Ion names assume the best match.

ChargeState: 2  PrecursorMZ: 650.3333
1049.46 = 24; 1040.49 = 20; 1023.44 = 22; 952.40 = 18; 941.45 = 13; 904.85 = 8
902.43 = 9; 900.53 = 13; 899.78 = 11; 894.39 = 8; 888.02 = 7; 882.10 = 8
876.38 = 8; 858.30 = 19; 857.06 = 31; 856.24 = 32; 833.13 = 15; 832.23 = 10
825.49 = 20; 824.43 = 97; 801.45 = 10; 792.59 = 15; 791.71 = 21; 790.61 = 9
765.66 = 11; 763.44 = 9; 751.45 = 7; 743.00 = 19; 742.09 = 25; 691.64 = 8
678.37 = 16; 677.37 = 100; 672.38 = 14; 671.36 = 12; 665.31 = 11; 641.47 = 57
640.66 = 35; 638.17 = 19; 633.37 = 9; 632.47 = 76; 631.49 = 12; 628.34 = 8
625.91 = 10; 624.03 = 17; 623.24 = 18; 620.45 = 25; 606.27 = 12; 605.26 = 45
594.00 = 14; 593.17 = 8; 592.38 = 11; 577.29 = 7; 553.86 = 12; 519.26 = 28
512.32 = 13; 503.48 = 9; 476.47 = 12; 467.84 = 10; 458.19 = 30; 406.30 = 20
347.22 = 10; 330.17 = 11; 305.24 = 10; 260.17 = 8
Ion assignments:
- 305.24: y3 +SAK
- 406.30: y4 +T
- 519.26: y5 +I
- 620.45: y6 +T
- 677.37: y7 +G
- 824.43: y8 +F
- 952.40: y9 +Q
- 1023.44: y10 +A
- 512.32: y10^2
- 623.24: b5
- 894.39: b8 +GTI
- 260.17: b2-NH3
- 330.17: b3-H2O
- 458.19: b4-H2O
- 605.26: b5-H2O
- 876.38: b8-H2O
- 641.47: precursor-H2O^2
- 678.37: y7 M+1
- 825.49: y8 M+1
Peptide: EFAQFGTITSAK
Confidence in the match: near certain
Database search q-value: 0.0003

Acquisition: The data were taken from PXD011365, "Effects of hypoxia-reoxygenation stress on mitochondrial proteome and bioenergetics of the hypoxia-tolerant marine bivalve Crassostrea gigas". This sample is of Magallana gigas origin. Recorded for this sample: material: gill mitochondria; extract: phosphoprotein-enriched mitochondrial proteins. The protease here was trypsin. Fragment tolerance: 0.5 m/z.